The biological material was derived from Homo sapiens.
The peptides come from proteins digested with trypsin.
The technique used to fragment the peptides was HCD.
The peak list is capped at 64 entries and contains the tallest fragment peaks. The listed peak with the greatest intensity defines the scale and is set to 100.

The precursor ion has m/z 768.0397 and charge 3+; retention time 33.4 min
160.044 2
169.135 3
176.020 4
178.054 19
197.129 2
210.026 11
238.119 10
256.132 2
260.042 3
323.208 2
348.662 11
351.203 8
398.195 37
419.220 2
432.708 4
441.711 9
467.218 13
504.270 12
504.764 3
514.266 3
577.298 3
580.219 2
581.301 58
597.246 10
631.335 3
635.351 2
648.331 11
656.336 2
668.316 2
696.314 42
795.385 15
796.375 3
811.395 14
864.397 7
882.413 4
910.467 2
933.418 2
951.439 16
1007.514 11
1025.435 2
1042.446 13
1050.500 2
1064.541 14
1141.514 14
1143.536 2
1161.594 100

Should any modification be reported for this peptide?
Yes (carbamidomethylation on C1 and carbamidomethylation on C11).

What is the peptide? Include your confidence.
C[+57.0215]PGGGPAVVSC[+57.0215]VPGPVYAASSGQK
Confidence: 95%

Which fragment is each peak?
internal VP-CO at 169.14, internal VP at 197.13, internal VPGP at 351.20, y4 at 419.22, y10^2 at 504.27, internal PGPVY at 514.27, y6 at 577.30, y12^2 at 581.30, b7 at 597.25, y7 at 648.33, a8 at 668.32, b8 at 696.31, b9 at 795.39, y8 at 811.40, b10-H2O at 864.40, b10 at 882.41, y9 at 910.47, y10 at 1007.51, b11 at 1042.45, y11 at 1064.54, b12 at 1141.51, y12 at 1161.59

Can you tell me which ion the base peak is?
You are looking at y12 at m/z 1161.594, which corresponds to the last 12 residues (PGPVYAASSGQK), charge 1+.

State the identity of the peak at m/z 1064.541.
m/z 1064.541 corresponds to y11, i.e. the last 11 residues (GPVYAASSGQK), charge 1+.

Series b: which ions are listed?
b7, b8, b9, b10, b11 and b12.

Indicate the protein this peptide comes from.
Lysyl oxidase homolog 3 (LOXL3, P58215), residues 271 to 294.